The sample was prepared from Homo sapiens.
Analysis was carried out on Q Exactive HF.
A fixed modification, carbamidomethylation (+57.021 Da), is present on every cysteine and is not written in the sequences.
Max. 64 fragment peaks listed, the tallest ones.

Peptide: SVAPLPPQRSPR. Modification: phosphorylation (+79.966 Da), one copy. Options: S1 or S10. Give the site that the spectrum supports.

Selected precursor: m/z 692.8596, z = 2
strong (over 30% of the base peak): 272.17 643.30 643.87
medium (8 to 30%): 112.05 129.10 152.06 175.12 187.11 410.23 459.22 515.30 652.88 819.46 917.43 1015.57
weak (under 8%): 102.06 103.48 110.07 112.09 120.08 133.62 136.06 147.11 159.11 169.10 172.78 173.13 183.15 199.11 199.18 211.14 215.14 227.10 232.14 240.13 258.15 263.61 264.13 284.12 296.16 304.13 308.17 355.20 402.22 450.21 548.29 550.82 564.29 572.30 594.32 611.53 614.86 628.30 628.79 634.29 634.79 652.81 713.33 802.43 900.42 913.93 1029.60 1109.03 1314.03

The location is S10: SVAPLPPQRS[Phospho]PR. b2 at 187.11, y7 2+ at 459.22 and y7 at 917.43 can be matched with the modification on S10, but not with it on S1.

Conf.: 0.99
Ion assignments: imm(R-NH3) at 112.09 | a2 at 159.11 | b2-H2O at 169.10 | y1 at 175.12 | int. PL-CO at 183.15 | b2 at 187.11 | int. PL at 211.14 | b3-H2O at 240.13 | b3 at 258.15 | y2 at 272.17 | b4 at 355.20 | y7-H3PO4 2+ at 410.23 | y7-H2O 2+ at 450.21 | y7 2+ at 459.22 | y9-H3PO4 2+ at 515.30 | y10-H3PO4 2+ at 550.82 | y9 2+ at 564.29 | parent-H3PO4 2+ at 643.87 | y7-H3PO4 at 819.46 | y7 at 917.43 | b10-H3PO4 at 1015.57 | y9-H3PO4 at 1029.60